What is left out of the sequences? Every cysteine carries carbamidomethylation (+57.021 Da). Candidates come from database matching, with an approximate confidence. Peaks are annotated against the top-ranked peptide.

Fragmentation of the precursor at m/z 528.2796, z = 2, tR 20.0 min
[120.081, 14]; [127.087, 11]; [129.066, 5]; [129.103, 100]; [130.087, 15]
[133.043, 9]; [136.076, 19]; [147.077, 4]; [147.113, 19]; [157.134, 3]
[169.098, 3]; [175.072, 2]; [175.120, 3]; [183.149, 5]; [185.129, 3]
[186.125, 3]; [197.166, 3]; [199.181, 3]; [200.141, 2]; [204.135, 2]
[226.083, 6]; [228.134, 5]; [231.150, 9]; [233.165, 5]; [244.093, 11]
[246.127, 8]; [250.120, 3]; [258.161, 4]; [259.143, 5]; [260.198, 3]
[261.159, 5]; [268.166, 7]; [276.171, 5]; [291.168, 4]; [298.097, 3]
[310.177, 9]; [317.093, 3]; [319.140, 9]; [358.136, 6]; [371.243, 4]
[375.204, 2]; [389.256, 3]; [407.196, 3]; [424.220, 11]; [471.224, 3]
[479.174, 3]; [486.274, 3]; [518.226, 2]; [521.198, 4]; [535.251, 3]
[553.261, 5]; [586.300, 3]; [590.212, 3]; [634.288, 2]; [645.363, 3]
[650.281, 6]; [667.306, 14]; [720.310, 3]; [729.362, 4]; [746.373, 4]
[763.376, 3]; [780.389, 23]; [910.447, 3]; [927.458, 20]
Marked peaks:
* 147.113 = y1
* 310.177 = y2
* 424.220 = y3
* 553.261 = y4
* 667.306 = y5
* 780.389 = y6
* 927.458 = y7
* 276.171 = b2
* 389.256 = b3
* 129.103 = y1-H2O
* 130.087 = y1-NH3
* 407.196 = y3-NH3
* 535.251 = y4-H2O
* 650.281 = y5-NH3
* 258.161 = b2-H2O
* 259.143 = b2-NH3
* 371.243 = b3-H2O
* 486.274 = b4-NH3
* 729.362 = b6-NH3
* 200.141 = IN-CO internal
* 226.083 = NE-H2O internal
* 228.134 = IN internal
* 233.165 = FI-CO internal
* 244.093 = NE internal
* 261.159 = FI internal
* 358.136 = NEN internal
* 375.204 = FIN internal
* 471.224 = INEN internal
* 521.198 = NENY internal
* 120.081 = Imm-F
* 136.076 = Imm-Y
Ranking:
* KFINENYK, probability 99%
PTMs: none
Calculated monoisotopic mass: 1054.5447 Da
Error: -0.1 ppm
Cleavages seen: 7 of 7

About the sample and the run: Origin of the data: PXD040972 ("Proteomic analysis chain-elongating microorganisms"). Recorded for this sample: organism: Clostridium kluyveri-dominated enrichment culture; material: cell pellet; medium: mineral medium. For digestion, trypsin was used. MS/MS on Q Exactive, fragmentation by HCD.